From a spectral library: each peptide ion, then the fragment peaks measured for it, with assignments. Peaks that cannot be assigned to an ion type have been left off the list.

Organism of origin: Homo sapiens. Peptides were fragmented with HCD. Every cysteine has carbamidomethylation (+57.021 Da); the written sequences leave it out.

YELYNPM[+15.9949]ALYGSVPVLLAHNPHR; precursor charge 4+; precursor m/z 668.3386
136.075; 95 (imm(Y)),
169.132; 10 (internal VP-CO),
175.118; 10 (y1),
197.128; 14 (internal VP),
245.094; 15 (internal PM[+15.9949]),
265.117; 31 (a2),
293.112; 38 (b2),
308.123; 16 (internal YGS),
310.212; 9 (internal PVL),
316.131; 16 (internal PM[+15.9949]A),
406.198; 15 (b3),
409.228; 18 (y3),
429.218; 14 (internal PM[+15.9949]AL),
523.275; 11 (y4),
577.329; 100 (y10++),
660.328; 25 (y5),
663.354; 21 (y18+++),
683.300; 35 (b5),
698.890; 34 (y13++),
731.370; 26 (y6),
780.427; 30 (y14++),
844.452; 22 (y7)
Match confidence: almost certain, 99%